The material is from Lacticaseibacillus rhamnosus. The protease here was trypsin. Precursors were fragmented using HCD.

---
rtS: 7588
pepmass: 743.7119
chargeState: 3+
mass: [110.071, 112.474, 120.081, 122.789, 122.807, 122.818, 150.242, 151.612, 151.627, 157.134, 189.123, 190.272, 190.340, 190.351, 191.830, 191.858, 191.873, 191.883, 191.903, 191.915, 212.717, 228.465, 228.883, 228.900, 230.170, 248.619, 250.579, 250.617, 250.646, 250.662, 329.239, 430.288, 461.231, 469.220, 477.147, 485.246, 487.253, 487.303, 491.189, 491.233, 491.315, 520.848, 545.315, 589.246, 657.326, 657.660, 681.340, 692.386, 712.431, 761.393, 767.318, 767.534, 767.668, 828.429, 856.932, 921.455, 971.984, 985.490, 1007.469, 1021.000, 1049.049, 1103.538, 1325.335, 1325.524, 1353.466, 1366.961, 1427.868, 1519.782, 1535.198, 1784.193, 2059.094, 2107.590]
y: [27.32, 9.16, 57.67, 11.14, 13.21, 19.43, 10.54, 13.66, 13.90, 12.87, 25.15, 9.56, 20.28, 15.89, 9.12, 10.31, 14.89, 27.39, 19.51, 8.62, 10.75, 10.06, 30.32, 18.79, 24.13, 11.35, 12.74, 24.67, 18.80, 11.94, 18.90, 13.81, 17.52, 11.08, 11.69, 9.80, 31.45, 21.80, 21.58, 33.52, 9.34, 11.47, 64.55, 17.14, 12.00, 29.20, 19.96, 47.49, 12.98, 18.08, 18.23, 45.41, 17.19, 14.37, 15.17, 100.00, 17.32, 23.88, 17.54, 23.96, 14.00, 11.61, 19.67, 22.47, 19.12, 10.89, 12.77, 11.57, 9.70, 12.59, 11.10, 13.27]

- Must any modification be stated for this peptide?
  Yes, a TMT 6/10/11-plex tag on the N-terminus.

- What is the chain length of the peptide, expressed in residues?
  18 amino acid residues.

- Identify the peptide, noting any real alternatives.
  (+229.16)-VTDFNDLSFLHHGQEALG
Conf.: very high, 99%

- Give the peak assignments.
  y2 at 189.123 | b1 at 329.239 | b2 at 430.288 | b3 at 545.315 | b4 at 692.386 | b6 at 921.455 | b12++ at 828.429 | b13++ at 856.932 | b15++ at 985.490 | b16++ at 1021.000 | Imm-H at 110.071 | Imm-F at 120.081 | intact tag at 230.170

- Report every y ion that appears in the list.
  y2.

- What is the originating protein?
  Histidine phosphatase family protein (HWN39_07175, A0A7Y7UIR1), residues 212 to 229; number of other genes with the same peptide: 2.